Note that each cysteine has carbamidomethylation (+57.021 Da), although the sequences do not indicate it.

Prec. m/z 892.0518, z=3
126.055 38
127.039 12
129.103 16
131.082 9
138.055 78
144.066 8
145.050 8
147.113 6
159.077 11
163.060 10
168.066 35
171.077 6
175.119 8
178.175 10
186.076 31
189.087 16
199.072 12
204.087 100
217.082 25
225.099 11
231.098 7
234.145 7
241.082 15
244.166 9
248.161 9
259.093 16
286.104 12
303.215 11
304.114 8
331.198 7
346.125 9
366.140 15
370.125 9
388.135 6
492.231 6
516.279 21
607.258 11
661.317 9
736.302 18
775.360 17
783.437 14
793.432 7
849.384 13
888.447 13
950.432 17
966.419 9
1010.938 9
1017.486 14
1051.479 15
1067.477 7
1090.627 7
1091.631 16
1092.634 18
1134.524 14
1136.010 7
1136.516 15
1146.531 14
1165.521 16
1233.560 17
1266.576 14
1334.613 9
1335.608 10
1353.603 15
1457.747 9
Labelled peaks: 175.119 -> y1, 189.087 -> a2, 199.072 -> b2-H2O, 217.082 -> b2, 303.215 -> y2, 346.125 -> b3, 1134.524 -> y11
Best candidate: SEEASGSESGVSSSSGDGPSAGSEMDKR (60%); else another sequence or form (40%)
Further peaks fit a co-eluting peptide: SASSDTSEELNSQDSPK (2+, m/z 891.39): 147.113 -> y1, 159.077 -> b2, 244.166 -> y2, 331.198 -> y3, 661.317 -> y6, 775.360 -> y7, 888.447 -> y8, 1017.486 -> y9, 1146.531 -> y10, 1233.560 -> y11, 1334.613 -> y12

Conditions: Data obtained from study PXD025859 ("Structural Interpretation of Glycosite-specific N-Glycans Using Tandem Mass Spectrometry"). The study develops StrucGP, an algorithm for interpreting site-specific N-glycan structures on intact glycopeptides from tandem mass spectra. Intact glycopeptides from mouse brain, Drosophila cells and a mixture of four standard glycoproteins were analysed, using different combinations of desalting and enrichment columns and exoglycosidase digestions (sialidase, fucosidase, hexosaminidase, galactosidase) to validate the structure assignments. Recorded for this sample: organism: Mus musculus; material: brain; treatment: untreated; extract: MAX glycopeptide enrichment. Digestion enzyme: trypsin. Mass spectrometer: Orbitrap Fusion Lumos. Fragmentation method: HCD.